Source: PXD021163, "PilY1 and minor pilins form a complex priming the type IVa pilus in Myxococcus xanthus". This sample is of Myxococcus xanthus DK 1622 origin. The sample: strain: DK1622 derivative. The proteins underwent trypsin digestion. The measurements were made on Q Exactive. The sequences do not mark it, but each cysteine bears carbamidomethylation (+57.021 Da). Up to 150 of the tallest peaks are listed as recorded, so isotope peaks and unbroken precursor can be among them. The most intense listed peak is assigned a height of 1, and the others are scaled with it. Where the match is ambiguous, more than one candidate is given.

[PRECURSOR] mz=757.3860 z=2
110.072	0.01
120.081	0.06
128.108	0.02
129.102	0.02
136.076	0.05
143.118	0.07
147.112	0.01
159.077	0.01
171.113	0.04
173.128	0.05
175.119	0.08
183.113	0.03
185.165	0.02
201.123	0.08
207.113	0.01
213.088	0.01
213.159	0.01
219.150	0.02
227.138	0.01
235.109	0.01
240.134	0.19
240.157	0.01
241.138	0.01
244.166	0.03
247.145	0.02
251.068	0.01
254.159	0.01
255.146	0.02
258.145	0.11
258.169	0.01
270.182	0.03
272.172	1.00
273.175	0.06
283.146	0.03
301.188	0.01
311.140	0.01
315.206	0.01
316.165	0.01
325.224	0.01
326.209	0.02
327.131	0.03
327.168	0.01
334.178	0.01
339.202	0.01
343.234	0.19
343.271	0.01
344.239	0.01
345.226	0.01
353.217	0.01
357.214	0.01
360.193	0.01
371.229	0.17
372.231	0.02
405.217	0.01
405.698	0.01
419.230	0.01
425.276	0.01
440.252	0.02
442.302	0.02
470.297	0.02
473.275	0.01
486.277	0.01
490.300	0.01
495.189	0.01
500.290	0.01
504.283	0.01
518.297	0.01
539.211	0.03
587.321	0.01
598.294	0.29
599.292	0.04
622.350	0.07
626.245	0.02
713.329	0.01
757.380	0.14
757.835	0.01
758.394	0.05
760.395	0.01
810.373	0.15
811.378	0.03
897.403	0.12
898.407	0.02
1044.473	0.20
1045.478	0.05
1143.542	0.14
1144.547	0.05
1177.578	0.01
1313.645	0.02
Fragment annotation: F immonium at 120.08; internal GI-CO at 143.12; internal TG at 159.08; internal GI at 171.11; a2 at 173.13; y1 at 175.12; b2-H2O at 183.11; internal IV-CO at 185.17; b2 at 201.12; internal FS-CO at 207.11; internal PD at 213.09; internal IV at 213.16; internal VF-CO at 219.15; internal FS at 235.11; b3-H2O at 240.13; b3-H2O isotope at 241.14; internal VF at 247.15; y2-H2O at 254.16; y2-NH3 at 255.15; b3 at 258.15; internal GIV at 270.18; y2 at 272.17; y2 isotope at 273.18; internal VFS-H2O at 316.17; internal DPN at 327.13; internal VFS at 334.18; a4 at 343.23; a4 isotope at 344.24; b4-H2O at 353.22; b4 at 371.23; b4 isotope at 372.23; a5 at 442.30; b5 at 470.30; internal PDPND at 539.21; y5 at 598.29; y5 isotope at 599.29; prec 2+ at 757.38; y7 at 810.37; y7 isotope at 811.38; y8 at 897.40; y8 isotope at 898.41; y9 at 1044.47; y9 isotope at 1045.48; y10 at 1143.54; y10 isotope at 1144.55; y12 at 1313.65
First choice: VTGIVFSPDPNDPR
Estimated probability: 0.99
Modifications: none | Elemental formula: C67H104N18O22 | Precursor error: +0.1 ppm | Intensity explained: 86% | Cleavages seen: 9 of 13 | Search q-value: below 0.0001 | Protein: Mce family protein (MXAN_0251, Q1DFP1) | Species: Myxococcus xanthus | Neutral mass: 1512.757 Da